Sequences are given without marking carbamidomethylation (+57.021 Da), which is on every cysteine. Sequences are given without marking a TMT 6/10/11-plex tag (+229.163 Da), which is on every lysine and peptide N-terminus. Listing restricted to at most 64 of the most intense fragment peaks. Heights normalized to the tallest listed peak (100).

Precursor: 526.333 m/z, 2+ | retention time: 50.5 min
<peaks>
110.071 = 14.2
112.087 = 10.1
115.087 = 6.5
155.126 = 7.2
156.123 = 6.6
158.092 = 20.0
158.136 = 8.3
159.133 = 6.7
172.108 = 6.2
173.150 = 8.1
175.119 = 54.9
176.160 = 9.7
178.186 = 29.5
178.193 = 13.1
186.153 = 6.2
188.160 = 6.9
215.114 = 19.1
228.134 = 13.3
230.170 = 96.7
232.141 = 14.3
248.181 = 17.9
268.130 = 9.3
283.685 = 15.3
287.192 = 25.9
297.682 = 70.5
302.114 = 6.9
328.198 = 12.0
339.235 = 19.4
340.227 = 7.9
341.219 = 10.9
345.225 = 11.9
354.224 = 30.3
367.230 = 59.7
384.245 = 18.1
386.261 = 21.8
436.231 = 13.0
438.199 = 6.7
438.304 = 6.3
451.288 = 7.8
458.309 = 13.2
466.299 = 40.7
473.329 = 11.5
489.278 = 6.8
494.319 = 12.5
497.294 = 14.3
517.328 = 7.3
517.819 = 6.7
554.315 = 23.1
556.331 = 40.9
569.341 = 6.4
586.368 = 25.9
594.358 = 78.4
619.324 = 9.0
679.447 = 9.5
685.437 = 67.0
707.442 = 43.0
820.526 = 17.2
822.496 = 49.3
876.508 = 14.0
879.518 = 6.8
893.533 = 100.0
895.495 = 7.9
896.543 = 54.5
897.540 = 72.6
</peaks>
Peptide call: HVQLLGR (prob. 99%)
Modifications: only the fixed ones; Share of listed intensity explained: 47%; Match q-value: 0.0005
Identified fragments: imm(H) at 110.071, imm(R-NH3) at 112.087, y1-NH3 at 158.092, y1 at 175.119, y2-NH3 at 215.114, cleaved tag at 230.170, y2 at 232.141, y3-NH3 at 328.198, a1 at 339.235, internal-VQL at 341.219, y3 at 345.225, b4++ at 354.224, b1 at 367.230, a2 at 438.304, y4 at 458.309, b2 at 466.299, p-H2O++ at 517.328, p-NH3++ at 517.819, y5-NH3 at 569.341, y5 at 586.368, b3 at 594.358, a4 at 679.447, y6 at 685.437, b4 at 707.442, b5 at 820.526

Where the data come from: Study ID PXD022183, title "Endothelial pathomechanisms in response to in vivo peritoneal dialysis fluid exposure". The biological source of the sample is Homo sapiens. The digesting enzyme was trypsin. The fragmentation method was HCD, and the measurements were made on Q Exactive.